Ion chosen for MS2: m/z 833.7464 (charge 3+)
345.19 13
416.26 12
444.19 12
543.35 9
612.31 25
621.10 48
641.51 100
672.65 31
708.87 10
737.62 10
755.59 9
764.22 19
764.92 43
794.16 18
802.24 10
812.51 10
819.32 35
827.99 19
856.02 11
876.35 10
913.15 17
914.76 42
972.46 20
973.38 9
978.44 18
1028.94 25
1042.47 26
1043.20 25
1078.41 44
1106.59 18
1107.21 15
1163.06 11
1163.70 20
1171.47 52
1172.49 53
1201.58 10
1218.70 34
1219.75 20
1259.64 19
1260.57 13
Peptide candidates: unknown

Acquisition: The origin of the sample is Homo sapiens. Sample details: material: cell line lysate. Protein cleavage by trypsin. Measured on Orbitrap Fusion (CID). Fragment m/z values are accurate only to about 0.5.